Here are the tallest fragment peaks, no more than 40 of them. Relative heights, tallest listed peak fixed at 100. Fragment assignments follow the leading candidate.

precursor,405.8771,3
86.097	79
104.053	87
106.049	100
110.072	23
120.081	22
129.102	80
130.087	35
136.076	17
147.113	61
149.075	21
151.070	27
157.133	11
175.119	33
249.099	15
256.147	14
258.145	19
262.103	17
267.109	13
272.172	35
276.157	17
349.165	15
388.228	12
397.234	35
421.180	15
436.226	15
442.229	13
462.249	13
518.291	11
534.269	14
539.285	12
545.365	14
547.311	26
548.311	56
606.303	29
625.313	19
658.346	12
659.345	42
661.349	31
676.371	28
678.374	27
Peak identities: 175.119 [y1 +R]; 349.165 [y2 +C[Propionamide]]; 462.249 [y3 +I]; 606.303 [y5 +GS]; 436.226 [y8++ +PPA]; 442.229 [b4]; 539.285 [b5 +P]; 86.097 [imm L/I]
Suggested sequence: SEKPPAGSIC[Propionamide]R
Certainty: likely
Neutral mass: 1214.609 Da

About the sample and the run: The biological source of the sample is Homo sapiens. Conditions of this sample: material: cells; extract: anti-Flag immunoprecipitation. Digestion was done with trypsin. Run on Q Exactive HF, fragmented with HCD.